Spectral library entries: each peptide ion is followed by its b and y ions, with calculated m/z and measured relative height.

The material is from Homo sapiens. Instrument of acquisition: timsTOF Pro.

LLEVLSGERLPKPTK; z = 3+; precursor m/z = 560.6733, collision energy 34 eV
<p m="227.1754" h="0.585"/> (b2)
<p m="345.2133" h="0.567"/> (y3)
<p m="513.3087" h="0.081"/> (y9++)
<p m="556.8248" h="1.000"/> (y10++)
<p m="727.4223" h="0.784"/> (y13++)
<p m="783.9643" h="0.648"/> (y14++)
<p m="1025.6102" h="0.297"/> (y9)
<p m="1110.6517" h="0.090"/> (b10)
<p m="1112.6422" h="0.676"/> (y10)

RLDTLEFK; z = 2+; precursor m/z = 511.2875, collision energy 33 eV
<p m="294.1812" h="0.431"/> (y2)
<p m="385.2194" h="0.335"/> (b3)
<p m="423.2238" h="0.472"/> (y3)
<p m="486.2671" h="0.396"/> (b4)
<p m="599.3511" h="0.254"/> (b5)
<p m="728.3937" h="1.000"/> (b6)
<p m="865.4666" h="0.274"/> (y7)
<p m="875.4622" h="0.228"/> (b7)

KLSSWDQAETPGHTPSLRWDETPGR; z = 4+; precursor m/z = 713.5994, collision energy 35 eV
<p m="430.2408" h="0.394"/> (y4)
<p m="559.2834" h="0.471"/> (y5)
<p m="657.3335" h="0.884"/> (y11++)
<p m="707.8573" h="1.000"/> (y12++)
<p m="717.3566" h="0.290"/> (b6)
<p m="776.3868" h="0.555"/> (y13++)
<p m="845.4152" h="0.135"/> (b7)
<p m="853.4239" h="0.594"/> (y15++)
<p m="860.3897" h="0.484"/> (y7)
<p m="903.9478" h="0.645"/> (y16++)
<p m="968.4690" h="0.187"/> (y17++)
<p m="1045.4949" h="0.536"/> (b9)
<p m="1300.6168" h="0.335"/> (b12)

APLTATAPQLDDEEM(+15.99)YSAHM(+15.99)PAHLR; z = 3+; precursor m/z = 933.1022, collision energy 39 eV
<p m="425.2619" h="0.773"/> (y3)
<p m="454.2660" h="0.621"/> (b5)
<p m="555.3137" h="0.432"/> (b6)
<p m="626.3508" h="0.773"/> (b7)
<p m="802.3532" h="0.432"/> (y13++)
<p m="1086.4779" h="1.000"/> (y18++)
<p m="1121.9965" h="0.447"/> (y19++)

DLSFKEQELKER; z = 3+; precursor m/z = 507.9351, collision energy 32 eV
<p m="432.2565" h="0.571"/> (y3)
<p m="530.2933" h="0.816"/> (y8++)
<p m="545.3406" h="0.551"/> (y4)
<p m="647.3435" h="1.000"/> (y10++)
<p m="674.3832" h="0.602"/> (y5)
<p m="802.4418" h="0.490"/> (y6)
<p m="848.4149" h="0.521"/> (b7)
<p m="931.4843" h="0.531"/> (y7)
<p m="1059.5793" h="0.918"/> (y8)

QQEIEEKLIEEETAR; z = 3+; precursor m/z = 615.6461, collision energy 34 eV
<p m="246.1561" h="0.816"/> (y2)
<p m="476.2463" h="0.480"/> (y4)
<p m="544.8010" h="1.000"/> (y9++)
<p m="605.2889" h="0.720"/> (y5)
<p m="673.8436" h="0.776"/> (y11++)
<p m="730.3856" h="0.872"/> (y12++)
<p m="734.3315" h="0.624"/> (y6)
<p m="794.9069" h="0.568"/> (y13++)
<p m="847.4156" h="0.360"/> (y7)
<p m="858.9362" h="0.984"/> (y14++)
<p m="960.4996" h="0.592"/> (y8)

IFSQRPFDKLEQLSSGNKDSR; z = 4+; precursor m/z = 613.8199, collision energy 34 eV
<p m="262.1510" h="0.914"/> (y2)
<p m="546.2756" h="1.000"/> (y10++)
<p m="676.3373" h="0.224"/> (y6)
<p m="731.3864" h="0.621"/> (y13++)
<p m="763.3693" h="0.422"/> (y7)
<p m="850.4013" h="0.388"/> (y8)
<p m="963.4854" h="0.448"/> (y9)
<p m="1119.5946" h="0.448"/> (b9)

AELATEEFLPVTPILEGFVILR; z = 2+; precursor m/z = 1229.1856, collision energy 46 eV
<p m="288.2030" h="0.173"/> (y2)
<p m="314.1711" h="0.078"/> (b3)
<p m="385.2082" h="0.194"/> (b4)
<p m="401.2871" h="0.119"/> (y3)
<p m="486.2558" h="0.103"/> (b5)
<p m="500.3555" h="0.178"/> (y4)
<p m="615.2985" h="0.238"/> (b6)
<p m="704.4454" h="0.139"/> (y6)
<p m="744.3410" h="0.278"/> (b7)
<p m="833.4880" h="0.221"/> (y7)
<p m="891.4094" h="0.591"/> (b8)
<p m="946.5720" h="0.126"/> (y8)
<p m="1004.4935" h="1.000"/> (b9)
<p m="1059.6561" h="0.116"/> (y9)
<p m="1101.5463" h="0.119"/> (b10)
<p m="1156.7089" h="0.370"/> (y10)
<p m="1200.6146" h="0.091"/> (b11)
<p m="1257.7566" h="0.098"/> (y11)
<p m="1301.6624" h="0.021"/> (b12)
<p m="1356.8250" h="0.077"/> (y12)
<p m="1398.7151" h="0.068"/> (b13)
<p m="1453.8777" h="0.436"/> (y13)
<p m="1566.9618" h="0.039"/> (y14)

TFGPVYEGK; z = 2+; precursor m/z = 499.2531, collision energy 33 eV
<p m="306.1448" h="0.768"/> (b3)
<p m="333.1768" h="0.432"/> (y3)
<p m="496.2402" h="0.555"/> (y4)
<p m="595.3086" h="0.619"/> (y5)
<p m="692.3614" h="1.000"/> (y6)
<p m="749.3828" h="0.458"/> (y7)
<p m="896.4512" h="0.174"/> (y8)